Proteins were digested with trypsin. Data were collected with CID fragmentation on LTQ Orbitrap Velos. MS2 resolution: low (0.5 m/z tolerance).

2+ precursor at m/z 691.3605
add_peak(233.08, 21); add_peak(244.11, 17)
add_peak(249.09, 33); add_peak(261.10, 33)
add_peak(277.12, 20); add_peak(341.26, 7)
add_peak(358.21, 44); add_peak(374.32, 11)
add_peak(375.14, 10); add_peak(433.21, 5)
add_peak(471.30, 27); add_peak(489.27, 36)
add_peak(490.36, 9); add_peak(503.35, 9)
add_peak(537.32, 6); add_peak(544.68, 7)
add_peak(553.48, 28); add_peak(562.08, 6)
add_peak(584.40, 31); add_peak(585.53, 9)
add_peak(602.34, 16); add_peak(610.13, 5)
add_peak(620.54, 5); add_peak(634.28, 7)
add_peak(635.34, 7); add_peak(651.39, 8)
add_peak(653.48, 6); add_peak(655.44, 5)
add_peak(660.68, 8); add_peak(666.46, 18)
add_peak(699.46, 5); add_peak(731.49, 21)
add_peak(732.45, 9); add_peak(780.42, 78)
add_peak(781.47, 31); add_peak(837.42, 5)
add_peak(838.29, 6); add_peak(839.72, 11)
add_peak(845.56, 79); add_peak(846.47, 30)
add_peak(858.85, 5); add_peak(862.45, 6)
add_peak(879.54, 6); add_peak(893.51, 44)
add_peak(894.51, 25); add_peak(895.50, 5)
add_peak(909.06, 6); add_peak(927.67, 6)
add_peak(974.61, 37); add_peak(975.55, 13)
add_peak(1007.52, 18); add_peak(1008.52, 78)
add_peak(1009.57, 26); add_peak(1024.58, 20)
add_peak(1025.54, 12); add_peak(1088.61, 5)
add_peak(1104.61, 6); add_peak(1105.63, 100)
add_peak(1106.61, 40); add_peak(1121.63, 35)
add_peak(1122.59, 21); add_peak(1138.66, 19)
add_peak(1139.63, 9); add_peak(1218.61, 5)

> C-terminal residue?
K = lysine.

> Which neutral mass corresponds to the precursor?
1380.706 Da, found by subtracting 1.00728 from the m/z and multiplying the difference by 2.

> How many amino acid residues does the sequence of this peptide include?
Number of residues: 11.

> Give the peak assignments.
244.11 y2, 249.09 a2, 277.12 b2, 341.26 y3-NH3, 358.21 y3, 471.30 y4, 537.32 b4, 553.48 y9²⁺, 584.40 y5, 585.53 y5 iso1, 634.28 b5-NH3, 651.39 b5, 731.49 y6, 732.45 y6 iso1, 780.42 b6-H2O, 781.47 b6-H2O iso1, 845.56 y7, 846.47 y7 iso1, 893.51 b7-H2O, 894.51 b7-H2O iso1, 974.61 y8, 975.55 y8 iso1, 1007.52 b8-NH3, 1024.58 b8, 1025.54 b8 iso1, 1088.61 y9-NH3, 1105.63 y9, 1106.61 y9 iso1, 1138.66 b9, 1139.63 b9 iso1

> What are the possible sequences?
YIMENFLLNPK
Estimated confidence: 99%

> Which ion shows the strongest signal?
m/z: 1105.63 | Ion: y9 | Description: the last 9 residues (MENFLLNPK), charge 1+

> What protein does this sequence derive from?
ABC3 transporter permease C-terminal domain-containing protein (mhp452, Q600K3, Mesomycoplasma hyopneumoniae), residues 1449 to 1459.

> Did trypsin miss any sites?
No missed cleavages.

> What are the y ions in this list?
y2, y3, y4, y5, y6, y7, y8 and y9.